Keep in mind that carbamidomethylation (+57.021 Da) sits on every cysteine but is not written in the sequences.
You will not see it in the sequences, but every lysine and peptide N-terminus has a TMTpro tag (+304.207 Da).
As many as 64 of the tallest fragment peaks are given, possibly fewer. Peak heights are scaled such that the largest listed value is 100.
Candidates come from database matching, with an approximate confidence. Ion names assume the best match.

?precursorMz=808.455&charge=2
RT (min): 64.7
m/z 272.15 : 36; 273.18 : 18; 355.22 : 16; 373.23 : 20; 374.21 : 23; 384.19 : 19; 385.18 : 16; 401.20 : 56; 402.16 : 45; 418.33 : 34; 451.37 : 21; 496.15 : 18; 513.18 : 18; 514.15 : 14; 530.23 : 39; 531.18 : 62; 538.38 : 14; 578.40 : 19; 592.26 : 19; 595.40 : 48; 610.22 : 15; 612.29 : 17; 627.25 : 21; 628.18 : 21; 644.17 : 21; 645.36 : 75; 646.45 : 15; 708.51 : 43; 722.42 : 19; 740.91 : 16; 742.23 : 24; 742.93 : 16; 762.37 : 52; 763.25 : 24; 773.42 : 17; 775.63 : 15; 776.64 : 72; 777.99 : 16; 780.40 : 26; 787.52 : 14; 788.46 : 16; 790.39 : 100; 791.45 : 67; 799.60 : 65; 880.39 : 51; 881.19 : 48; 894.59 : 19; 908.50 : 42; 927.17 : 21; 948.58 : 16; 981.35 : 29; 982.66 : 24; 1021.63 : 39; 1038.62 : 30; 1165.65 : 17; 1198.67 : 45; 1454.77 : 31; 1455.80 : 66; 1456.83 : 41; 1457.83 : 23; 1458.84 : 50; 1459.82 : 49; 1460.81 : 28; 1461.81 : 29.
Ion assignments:
ion	m/z
b1	418.33
y1	451.37
y2	538.38
b2	578.40
y3	595.40
y4	708.51
b4	722.42
precursor-H2O++	799.60
y6	894.59
b6	908.50
b7	1021.63
y8	1038.62
b9	1165.65
y9	1198.67
Peptide call: LCGSGELGSK (0.99)
PTMs: only the fixed ones
Monoisotopic mass: 1614.8896 Da
Backbone bonds with an ion: 7 of 9
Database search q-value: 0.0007
Residues the ladder does not order: G3-S4, G5-E6

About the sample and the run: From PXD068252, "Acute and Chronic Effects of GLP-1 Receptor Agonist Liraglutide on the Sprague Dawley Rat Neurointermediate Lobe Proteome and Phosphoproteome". The sample is from Rattus norvegicus. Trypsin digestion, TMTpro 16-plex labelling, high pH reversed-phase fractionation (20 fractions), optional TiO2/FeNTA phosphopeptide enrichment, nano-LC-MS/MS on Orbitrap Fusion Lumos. Sample details: material: neurointermediate lobe of pituitary; strain: Sprague Dawley; fraction: 10. Protein digestion was performed with trypsin. Instrument: Orbitrap Fusion Lumos (fragmentation by CID). The fragment scans are low resolution (about ±0.5 m/z).